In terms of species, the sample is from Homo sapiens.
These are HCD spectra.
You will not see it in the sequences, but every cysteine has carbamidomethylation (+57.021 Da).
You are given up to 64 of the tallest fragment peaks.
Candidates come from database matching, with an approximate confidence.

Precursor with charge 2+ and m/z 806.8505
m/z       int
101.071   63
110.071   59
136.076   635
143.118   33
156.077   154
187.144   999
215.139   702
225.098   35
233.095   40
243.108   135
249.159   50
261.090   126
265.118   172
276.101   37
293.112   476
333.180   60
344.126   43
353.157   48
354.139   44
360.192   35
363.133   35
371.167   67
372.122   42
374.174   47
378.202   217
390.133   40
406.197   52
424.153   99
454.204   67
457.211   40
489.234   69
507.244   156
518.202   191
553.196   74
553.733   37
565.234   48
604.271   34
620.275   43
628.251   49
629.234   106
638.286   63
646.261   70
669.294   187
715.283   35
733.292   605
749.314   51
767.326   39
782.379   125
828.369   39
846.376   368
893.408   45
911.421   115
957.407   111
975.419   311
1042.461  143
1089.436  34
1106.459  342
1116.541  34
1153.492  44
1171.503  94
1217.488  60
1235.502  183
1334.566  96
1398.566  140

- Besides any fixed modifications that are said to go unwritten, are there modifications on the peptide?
  Yes, modified as follows: oxidation on M10.

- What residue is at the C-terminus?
  H, that is, histidine.

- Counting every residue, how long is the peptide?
  The peptide has 13 residues.

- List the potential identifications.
  - TLYEMELSQM[+15.9949]QSH	0.99

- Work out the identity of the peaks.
  187.14 [a2], 215.14 [b2], 136.08 [immonium Y], 733.29 [y6], 293.11 [internal YE], 846.38 [y7], 1106.46 [y9], 975.42 [y8], 378.20 [b3], 518.20 [y4], 669.29 [y6-CH4SO], 1235.50 [y10], 265.12 [internal YE-CO], 507.24 [b4], 156.08 [y1], 1042.46 [y9-CH4SO], 1398.57 [y11], 243.11 [y2], 261.09 [internal EM], 782.38 [y7-CH4SO], 911.42 [y8-CH4SO], 957.41 [y8-H2O], 629.23 [y5-NH3], 424.15 [internal YEM], 1334.57 [y11-CH4SO], 1171.50 [y10-CH4SO], 553.20 [internal YEME], 646.26 [y5], 489.23 [b4-H2O], 371.17 [y3], 454.20 [y4-CH4SO], 101.07 [immonium Q], 638.29 [b5], 1217.49 [y10-H2O], 110.07 [immonium H], 406.20 [internal LYE], 749.31 [b6-H2O], 628.25 [y5-H2O], 353.16 [y3-H2O], 374.17 [internal MEL], 354.14 [y3-NH3], 620.28 [b5-H2O], 372.12 [internal EME-H2O], 390.13 [internal EME], 233.10 [internal EM-CO], 828.37 [y7-H2O], 767.33 [b6], 276.10 [internal QM[+15.9949]], 553.73 [y9^2], 363.13 [internal SQM[+15.9949]], 360.19 [b3-H2O], 225.10 [y2-H2O], 715.28 [y6-H2O], 1089.44 [y9-NH3]

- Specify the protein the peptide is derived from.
  Keratin, type II cytoskeletal 2 oral (KRT76, Q01546), residues 320 to 332.